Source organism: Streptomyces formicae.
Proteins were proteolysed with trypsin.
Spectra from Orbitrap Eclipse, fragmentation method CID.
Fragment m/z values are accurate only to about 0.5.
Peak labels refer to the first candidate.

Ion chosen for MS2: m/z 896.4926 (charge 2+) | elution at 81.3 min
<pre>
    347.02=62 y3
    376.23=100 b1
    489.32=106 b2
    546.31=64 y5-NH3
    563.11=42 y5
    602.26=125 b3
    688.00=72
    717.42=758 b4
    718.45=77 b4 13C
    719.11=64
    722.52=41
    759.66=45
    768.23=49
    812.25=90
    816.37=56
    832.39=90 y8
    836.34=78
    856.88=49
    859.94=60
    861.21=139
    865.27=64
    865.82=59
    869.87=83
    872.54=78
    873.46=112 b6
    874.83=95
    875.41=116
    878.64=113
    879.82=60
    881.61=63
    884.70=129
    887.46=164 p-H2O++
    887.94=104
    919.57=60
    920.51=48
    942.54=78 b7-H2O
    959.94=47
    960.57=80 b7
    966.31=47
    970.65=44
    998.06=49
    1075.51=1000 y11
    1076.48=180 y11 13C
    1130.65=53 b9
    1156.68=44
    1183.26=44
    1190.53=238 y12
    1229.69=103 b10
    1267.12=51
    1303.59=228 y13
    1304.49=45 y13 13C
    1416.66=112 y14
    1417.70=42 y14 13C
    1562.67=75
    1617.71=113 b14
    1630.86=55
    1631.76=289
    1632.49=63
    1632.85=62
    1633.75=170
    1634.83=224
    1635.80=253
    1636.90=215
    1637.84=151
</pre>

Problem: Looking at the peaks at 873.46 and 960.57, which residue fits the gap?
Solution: Observed 87.11, residue mass 87.03, matched to serine (S).

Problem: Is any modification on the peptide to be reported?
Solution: Affirmative: a TMTpro tag on the N-terminus.

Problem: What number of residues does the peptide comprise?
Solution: Residues: 15.

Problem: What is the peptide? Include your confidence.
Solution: [+304.2071]-ALLDGVSLGVSEGDR
Probability correct: 99%
Also possible: -

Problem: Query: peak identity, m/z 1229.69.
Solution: mz=1229.69; ion=b10; description=the first 10 residues (ALLDGVSLGV), charge 1+

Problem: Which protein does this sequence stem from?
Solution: ABC-F family ATP-binding cassette domain-containing protein (J4032_32885, A0ABY3WYK7), residues 19 to 33; number of other genes with the same peptide: 1.

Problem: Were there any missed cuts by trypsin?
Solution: There are none.